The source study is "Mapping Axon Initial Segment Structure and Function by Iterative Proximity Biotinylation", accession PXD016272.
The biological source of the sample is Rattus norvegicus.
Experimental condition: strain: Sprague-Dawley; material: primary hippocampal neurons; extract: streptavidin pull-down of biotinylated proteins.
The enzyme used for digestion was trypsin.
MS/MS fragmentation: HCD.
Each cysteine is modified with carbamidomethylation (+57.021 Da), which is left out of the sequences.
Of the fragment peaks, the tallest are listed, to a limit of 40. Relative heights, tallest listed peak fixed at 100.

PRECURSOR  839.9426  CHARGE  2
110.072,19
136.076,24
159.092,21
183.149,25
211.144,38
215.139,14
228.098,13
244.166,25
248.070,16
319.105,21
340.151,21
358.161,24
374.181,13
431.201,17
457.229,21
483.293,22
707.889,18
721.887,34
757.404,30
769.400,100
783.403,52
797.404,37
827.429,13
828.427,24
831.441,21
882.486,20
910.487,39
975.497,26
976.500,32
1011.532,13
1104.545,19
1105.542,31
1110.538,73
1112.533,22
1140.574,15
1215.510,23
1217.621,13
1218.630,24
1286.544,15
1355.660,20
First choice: IPLSQEEIPLQGHAF [0.99]
Chemical formula: C77H119N19O23; Share of listed intensity explained: 45%; Bond coverage: 11 of 14; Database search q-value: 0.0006; From protein: Methylcrotonoyl-CoA carboxylase subunit alpha, mitochondrial (Mccc1, Q5I0C3); Species: Rattus norvegicus; Measured neutral mass: 1677.871 Da
Peak identities:
y7: 769.400
y14++: 783.403
b8: 910.487
b2: 211.144
b7: 797.404
b13++: 721.887
b14++: 757.404
a2: 183.149
y8: 882.486
y12: 1355.660
imm H: 110.072
y4: 431.201
y10: 1140.574
y9: 1011.532
y3: 374.181